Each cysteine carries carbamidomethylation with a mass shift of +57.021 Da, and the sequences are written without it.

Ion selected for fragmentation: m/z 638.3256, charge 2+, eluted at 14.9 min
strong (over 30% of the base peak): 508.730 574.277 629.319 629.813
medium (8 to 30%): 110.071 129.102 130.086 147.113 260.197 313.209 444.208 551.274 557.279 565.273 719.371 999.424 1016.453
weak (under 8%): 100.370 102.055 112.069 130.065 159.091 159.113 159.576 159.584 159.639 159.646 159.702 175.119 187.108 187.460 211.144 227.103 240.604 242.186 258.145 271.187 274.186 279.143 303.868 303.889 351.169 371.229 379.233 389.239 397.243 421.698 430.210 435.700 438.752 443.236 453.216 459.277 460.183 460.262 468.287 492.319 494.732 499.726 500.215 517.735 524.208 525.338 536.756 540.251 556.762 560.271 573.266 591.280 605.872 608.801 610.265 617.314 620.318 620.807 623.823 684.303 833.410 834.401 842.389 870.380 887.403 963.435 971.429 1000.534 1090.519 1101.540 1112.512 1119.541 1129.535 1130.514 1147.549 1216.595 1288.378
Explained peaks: 102.055 [E immonium]; 129.102 [y1-H2O]; 130.086 [y1-NH3]; 147.113 [y1]; 159.091 [W immonium]; 242.186 [y2-H2O]; 260.197 [y2]; 313.209 [b2]; 351.169 [b6²⁺]; 371.229 [y3-H2O]; 389.239 [y3]; 435.700 [b7-NH3²⁺]; 444.208 [b7²⁺]; 460.183 [SGWE internal]; 499.726 [b8-H2O²⁺]; 500.215 [b8-NH3²⁺]; 508.730 [b8²⁺]; 540.251 [b4-NH3]; 551.274 [y9-H2O²⁺]; 556.762 [b9-NH3²⁺]; 557.279 [b4]; 560.271 [y9²⁺]; 565.273 [b9²⁺]; 629.319 [precursor-H2O²⁺]; 629.813 [precursor-NH3²⁺]; 684.303 [b6-NH3]; 719.371 [y6]; 834.401 [y7]; 870.380 [b7-NH3]; 887.403 [b7]; 963.435 [y8]; 999.424 [b8-NH3]; 1016.453 [b8]; 1101.540 [y9-H2O]; 1112.512 [b9-NH3]; 1119.541 [y9]; 1129.535 [b9]
Peptide matches:
* RREDSGWELK | 0.99
PTMs: none; Calculated mass: 1274.6367 Da; Precursor mass error: -0.1 ppm; Intensity explained: 63%; Taxon: Homo sapiens; Precursor neutral mass: 1274.637 Da; Order taken from the database: S5-G6

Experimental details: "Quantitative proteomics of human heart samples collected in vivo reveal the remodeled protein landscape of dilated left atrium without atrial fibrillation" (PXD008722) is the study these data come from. Species: Homo sapiens. Sample conditions: material: right atrium biopsy; clinical group: mitral valve regurgitation; fraction: 7. Proteolytic enzyme: trypsin. Spectra from Q Exactive, fragmentation method HCD.